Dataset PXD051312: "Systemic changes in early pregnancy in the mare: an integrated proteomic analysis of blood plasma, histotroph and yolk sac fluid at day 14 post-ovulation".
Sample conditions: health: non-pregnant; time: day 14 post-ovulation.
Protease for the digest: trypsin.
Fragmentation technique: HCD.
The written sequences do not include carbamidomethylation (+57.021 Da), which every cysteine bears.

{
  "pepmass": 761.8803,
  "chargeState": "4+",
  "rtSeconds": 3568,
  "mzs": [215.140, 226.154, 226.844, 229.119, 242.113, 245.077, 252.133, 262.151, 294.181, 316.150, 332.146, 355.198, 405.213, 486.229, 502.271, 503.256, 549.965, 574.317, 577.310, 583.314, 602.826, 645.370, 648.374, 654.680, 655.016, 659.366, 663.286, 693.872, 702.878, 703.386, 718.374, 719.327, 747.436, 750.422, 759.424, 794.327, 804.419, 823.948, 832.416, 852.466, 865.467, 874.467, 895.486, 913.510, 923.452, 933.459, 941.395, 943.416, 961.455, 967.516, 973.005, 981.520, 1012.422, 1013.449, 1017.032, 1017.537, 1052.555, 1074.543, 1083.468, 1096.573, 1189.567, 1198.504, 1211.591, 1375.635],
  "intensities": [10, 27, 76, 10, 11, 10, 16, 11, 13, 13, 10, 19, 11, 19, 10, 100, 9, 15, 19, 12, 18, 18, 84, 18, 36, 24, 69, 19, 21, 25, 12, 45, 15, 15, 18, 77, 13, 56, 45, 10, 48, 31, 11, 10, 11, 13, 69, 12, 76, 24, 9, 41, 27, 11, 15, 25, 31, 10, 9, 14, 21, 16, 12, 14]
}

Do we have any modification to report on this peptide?
Nope.

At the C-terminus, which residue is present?
Arginine [R].

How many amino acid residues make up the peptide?
The peptide has 28 residues.

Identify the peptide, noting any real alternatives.
RLEKELGSPHGISLETVDAAFMCPGSSR
Match probability: 0.99
Next best: none close

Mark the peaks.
{"y5": 503.256, "y7": 794.327, "y8": 941.395, "y6": 663.286, "b15++": 823.948, "b16-H2O++": 865.467, "b18++": 981.520, "b18+++ isotope": 655.016, "b16++": 874.467, "b20++": 1052.555, "y9": 1012.422, "b19++ isotope": 1017.537, "b12++": 659.366, "b13++": 702.878, "internal LGSP": 355.198, "b13-H2O++": 693.872, "y5-NH3": 486.229, "b14++": 759.424, "b18+++": 654.680, "b11++": 602.826, "y5++": 252.133, "y11": 1198.504, "b14-H2O++": 750.422, "b10++": 574.317, "b19++": 1017.032, "internal TVD": 316.150, "b16+++": 583.314, "internal GSP": 242.113, "b8-H2O": 895.486, "y2": 262.151, "b8": 913.510, "y6++": 332.146, "y10": 1083.468, "b18-NH3++": 973.005}

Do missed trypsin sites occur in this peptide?
2, namely after R1 and K4.

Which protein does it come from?
Hemopexin (HPX, F6X1I8), residues 344 to 371.

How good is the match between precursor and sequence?
Calculated m/z: 761.8787; error: +2.2 ppm.